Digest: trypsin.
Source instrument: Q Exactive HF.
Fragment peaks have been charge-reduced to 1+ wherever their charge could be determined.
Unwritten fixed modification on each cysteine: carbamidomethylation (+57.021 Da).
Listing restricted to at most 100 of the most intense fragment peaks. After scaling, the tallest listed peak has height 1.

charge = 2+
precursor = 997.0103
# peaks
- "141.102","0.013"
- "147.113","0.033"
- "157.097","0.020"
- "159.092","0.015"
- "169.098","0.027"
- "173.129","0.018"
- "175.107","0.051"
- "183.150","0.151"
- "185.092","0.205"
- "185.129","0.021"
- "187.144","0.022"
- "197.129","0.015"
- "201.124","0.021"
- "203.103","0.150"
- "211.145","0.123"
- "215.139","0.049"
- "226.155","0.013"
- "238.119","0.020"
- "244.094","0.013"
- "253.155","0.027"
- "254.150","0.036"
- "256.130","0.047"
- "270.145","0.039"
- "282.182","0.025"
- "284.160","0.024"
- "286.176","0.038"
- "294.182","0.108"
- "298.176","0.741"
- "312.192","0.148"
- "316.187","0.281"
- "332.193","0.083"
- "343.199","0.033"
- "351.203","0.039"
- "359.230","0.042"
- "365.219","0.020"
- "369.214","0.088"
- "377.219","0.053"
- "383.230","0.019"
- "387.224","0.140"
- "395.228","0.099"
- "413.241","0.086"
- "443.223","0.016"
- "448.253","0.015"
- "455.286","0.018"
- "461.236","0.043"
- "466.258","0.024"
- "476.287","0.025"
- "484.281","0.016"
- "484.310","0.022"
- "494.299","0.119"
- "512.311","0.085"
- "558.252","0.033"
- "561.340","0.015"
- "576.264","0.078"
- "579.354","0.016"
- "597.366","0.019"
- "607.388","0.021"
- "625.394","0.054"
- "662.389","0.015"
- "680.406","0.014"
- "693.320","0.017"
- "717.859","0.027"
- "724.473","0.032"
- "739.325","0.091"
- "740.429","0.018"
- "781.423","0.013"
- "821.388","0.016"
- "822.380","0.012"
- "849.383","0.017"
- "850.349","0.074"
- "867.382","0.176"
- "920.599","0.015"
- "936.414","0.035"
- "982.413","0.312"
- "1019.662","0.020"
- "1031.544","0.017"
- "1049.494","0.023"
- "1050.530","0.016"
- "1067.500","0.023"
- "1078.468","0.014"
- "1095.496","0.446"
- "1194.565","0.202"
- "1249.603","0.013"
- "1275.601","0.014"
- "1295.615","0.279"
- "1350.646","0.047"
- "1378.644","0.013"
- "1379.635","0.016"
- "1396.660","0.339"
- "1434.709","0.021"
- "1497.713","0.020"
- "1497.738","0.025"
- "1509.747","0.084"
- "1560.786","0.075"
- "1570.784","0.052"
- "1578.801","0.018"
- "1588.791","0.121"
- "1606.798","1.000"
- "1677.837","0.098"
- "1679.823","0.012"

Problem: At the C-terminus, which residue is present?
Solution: Lysine, K.

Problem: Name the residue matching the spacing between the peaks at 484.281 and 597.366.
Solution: The observed gap, 113.085, agrees with the residue mass of leucine or isoleucine (L/I), 113.084.

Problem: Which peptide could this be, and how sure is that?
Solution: TTLAPLTTVIDQYS[+27.9949]EGQK
Confidence in the match: probable, 90%

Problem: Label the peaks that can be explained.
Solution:
  147.113 y1
  332.193 y3
  461.236 y4
  576.264 y5
  739.325 y6
  867.382 y7
  982.413 y8
  1095.496 y9
  1194.565 y10
  1295.615 y11
  1396.660 y12
  1509.747 y13
  1606.798 y14
  1677.837 y15
  203.103 b2
  316.187 b3
  387.224 b4
  484.281 b5
  597.366 b6
  443.223 y4-18
  558.252 y5-18
  849.383 y7-18
  1078.468 y9-17
  1378.644 y12-18
  1379.635 y12-17
  1588.791 y14-18
  185.092 b2-18
  298.176 b3-18
  369.214 b4-18
  579.354 b6-18
  175.107 a2
  359.230 a4
  141.102 internal AP-28
  169.098 internal AP
  173.129 internal TV-28
  183.150 internal PL-28
  185.129 internal LA
  187.144 internal TL-28
  197.129 internal TL-18
  201.124 internal TV
  211.145 internal PL
  215.139 internal TL
  244.094 internal DQ
  282.182 internal LAP
  286.176 internal TLA
  294.182 internal PLT-18
  312.192 internal PLT
  383.230 internal TLAP
  413.241 internal PLTT
  512.311 internal PLTTV
  625.394 internal PLTTVI

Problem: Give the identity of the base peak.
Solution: The ion observed at m/z 1606.798 is y14. It represents the last 14 residues (PLTTVIDQYSEGQK), charge 1+.